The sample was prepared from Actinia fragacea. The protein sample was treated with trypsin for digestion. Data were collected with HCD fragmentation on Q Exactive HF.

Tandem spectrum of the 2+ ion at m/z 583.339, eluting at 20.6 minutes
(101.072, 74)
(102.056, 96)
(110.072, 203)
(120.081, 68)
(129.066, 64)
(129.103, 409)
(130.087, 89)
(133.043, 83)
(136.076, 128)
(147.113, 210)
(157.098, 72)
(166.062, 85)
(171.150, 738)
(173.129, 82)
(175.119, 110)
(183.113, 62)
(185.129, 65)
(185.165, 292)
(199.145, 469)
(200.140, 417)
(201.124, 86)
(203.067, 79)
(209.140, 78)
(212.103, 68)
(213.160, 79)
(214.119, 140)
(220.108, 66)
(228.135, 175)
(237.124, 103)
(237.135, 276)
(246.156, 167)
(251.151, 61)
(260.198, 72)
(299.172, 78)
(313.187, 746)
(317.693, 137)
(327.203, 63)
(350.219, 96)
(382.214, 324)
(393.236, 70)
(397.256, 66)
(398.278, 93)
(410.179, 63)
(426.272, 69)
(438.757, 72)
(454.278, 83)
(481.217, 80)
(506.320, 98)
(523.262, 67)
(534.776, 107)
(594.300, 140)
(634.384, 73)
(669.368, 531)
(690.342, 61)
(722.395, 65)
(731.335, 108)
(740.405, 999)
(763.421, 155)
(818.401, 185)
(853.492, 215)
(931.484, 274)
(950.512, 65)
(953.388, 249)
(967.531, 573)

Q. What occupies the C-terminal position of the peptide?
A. It is lysine (K).

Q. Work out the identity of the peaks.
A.
101.072	internal-GA-CO
110.072	immonium H
129.066	internal-GA
129.103	y1-H2O
130.087	y1-NH3
147.113	y1
171.150	a2
185.129	internal-IA
199.145	b2
200.140	internal-NI-CO
214.119	internal-VN
228.135	internal-NI
251.151	internal-HL
260.198	y2
299.172	internal-NIA
313.187	b3
327.203	internal-VNI
397.256	y3
398.278	a4
426.272	b4
454.278	y4
669.368	y7
722.395	y8-H2O
740.405	y8
853.492	y9
950.512	y10-NH3
967.531	y10

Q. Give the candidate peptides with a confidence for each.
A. VVNIASGAGHLK
Estimated probability: 0.99

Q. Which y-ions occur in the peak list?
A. y1, y2, y3, y4, y7, y8, y9 and y10.

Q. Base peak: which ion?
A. The peak at m/z 740.405 is assigned to y8, which represents the last 8 residues (ASGAGHLK), charge 1+.

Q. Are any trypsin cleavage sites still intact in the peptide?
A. None were missed.